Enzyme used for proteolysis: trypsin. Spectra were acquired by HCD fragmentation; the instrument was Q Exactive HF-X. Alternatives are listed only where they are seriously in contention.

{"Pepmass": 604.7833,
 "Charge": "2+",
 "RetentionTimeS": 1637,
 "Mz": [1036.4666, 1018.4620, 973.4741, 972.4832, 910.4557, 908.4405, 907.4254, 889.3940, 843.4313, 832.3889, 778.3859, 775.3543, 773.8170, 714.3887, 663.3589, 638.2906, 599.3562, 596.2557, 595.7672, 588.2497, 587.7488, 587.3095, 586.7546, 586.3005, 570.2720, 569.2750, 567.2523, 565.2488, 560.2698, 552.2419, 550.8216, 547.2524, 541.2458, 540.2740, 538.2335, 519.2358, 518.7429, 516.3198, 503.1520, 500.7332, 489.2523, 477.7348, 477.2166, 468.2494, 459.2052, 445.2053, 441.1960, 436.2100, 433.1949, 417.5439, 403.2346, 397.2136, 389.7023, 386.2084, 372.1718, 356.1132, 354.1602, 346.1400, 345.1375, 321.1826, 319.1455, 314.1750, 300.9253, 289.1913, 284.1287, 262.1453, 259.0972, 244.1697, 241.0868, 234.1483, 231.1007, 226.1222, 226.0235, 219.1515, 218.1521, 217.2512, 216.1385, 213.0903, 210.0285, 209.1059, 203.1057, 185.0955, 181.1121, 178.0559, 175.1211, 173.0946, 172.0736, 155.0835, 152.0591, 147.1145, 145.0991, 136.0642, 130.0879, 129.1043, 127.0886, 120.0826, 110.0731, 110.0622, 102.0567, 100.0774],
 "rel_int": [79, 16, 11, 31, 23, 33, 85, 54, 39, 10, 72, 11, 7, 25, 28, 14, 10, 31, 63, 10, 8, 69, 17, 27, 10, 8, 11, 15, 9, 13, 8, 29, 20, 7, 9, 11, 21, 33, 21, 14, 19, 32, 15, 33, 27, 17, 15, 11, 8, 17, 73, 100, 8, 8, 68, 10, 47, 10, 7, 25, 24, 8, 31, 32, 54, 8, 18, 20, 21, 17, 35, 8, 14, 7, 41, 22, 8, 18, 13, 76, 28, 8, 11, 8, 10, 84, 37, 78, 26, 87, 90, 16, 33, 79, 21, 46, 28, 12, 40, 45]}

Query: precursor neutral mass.
First m/z − 1.00728, then × 2: 1207.552 Da.

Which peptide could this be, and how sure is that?
ATEEDM[Oxidation]INAAK (prob. 99%)

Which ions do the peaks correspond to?
147.11 [y1+]; 218.15 [y2+]; 289.19 [y3+]; 403.23 [y4+]; 516.32 [y5+]; 663.36 [y6+]; 778.39 [y7+]; 389.70 [y7++]; 907.43 [y8+]; 1036.47 [y9+]; 518.74 [y9++]; 173.09 [b2+]; 129.10 [y1-H2O+]; 130.09 [y1-NH3+]; 386.21 [y4-NH3+]; 599.36 [y6-CH4SO+]; 714.39 [y7-CH4SO+]; 843.43 [y8-CH4SO+]; 445.21 [y8-H2O++]; 1018.46 [y9-H2O+]; 155.08 [b2-H2O+]; 284.13 [b3-H2O+]; 145.10 [a2+]; 102.06 [Imm-E]
Likely also present: NGFGGHAMDSSK (2+), giving 172.07 [b2+]; 234.15 [y2+]; 319.15 [b3+]; 321.18 [y3+]; 436.21 [y4+]; 567.25 [y5+]; 638.29 [y6+]; 775.35 [y7+]; 889.39 [y9+]